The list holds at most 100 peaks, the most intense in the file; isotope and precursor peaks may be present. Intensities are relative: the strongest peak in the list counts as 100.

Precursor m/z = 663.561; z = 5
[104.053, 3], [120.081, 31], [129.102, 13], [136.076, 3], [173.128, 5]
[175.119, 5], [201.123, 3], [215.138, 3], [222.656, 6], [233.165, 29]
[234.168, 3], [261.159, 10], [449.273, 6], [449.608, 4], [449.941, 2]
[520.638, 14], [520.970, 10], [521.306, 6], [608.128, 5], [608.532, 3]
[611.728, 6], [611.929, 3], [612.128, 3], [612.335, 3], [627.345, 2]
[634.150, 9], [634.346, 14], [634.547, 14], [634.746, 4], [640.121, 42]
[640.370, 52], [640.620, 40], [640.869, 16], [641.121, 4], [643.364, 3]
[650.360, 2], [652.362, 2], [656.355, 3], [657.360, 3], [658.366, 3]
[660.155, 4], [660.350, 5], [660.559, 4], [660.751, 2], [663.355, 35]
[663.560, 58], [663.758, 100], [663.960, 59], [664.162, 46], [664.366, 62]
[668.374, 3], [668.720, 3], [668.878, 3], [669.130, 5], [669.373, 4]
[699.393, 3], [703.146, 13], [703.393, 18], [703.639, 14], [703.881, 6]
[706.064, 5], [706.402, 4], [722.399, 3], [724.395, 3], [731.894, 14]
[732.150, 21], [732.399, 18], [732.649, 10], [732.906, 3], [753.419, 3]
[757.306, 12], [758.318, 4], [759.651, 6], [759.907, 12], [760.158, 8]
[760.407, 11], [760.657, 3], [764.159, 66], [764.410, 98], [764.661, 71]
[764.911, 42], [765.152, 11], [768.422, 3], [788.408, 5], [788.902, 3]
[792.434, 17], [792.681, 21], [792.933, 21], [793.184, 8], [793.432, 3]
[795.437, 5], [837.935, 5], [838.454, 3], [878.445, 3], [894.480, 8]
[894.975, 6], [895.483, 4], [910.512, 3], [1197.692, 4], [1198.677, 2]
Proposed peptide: FLEDHDVRSVLSQLDVDRVLGFVTEIRR (prob. 0.90)
Modified residues: none; Formula: C146H237N43O45; Calculated mass: 3312.7579 Da; Backbone bonds with an ion: 8 of 27; Protein: CvpA family protein (Amuc_1898, B2UNJ6); Residues: 254-281; Neutral mass: 3312.769 Da
Peaks accounted for: 175.119 -> y1+; 222.656 -> y3++; 449.273 -> y11+++; 520.638 -> y13+++; 668.374 -> y17+++; 706.064 -> y18+++; 261.159 -> b2+; 757.306 -> b6+; 657.360 -> y5-NH3+; 722.399 -> y12-NH3++; 233.165 -> a2+; 660.155 -> precursor-NH3^5; 663.560 -> precursor^5; 120.081 -> imm(F); 234.168 -> a2+ isotope; 449.608 -> y11+++ isotope; 449.941 -> y11+++ 2nd isotope; 520.970 -> y13+++ isotope; 521.306 -> y13+++ 2nd isotope; 658.366 -> y5-NH3+ isotope; 660.350 -> precursor-NH3^5 isotope; 663.758 -> precursor^5 isotope; 663.960 -> precursor^5 2nd isotope; 664.162 -> precursor^5 3rd isotope; 706.402 -> y18+++ isotope

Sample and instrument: Species sampled: Akkermansia muciniphila ATCC BAA-835. Recorded for this sample: strain: MucT (ATCC BAA-835); material: cells; medium: basal medium; treatment: vehicle control; time: 21 h. Peptides were produced with trypsin as the protease. Mass spectrometer Orbitrap Exploris 480, fragmentation HCD.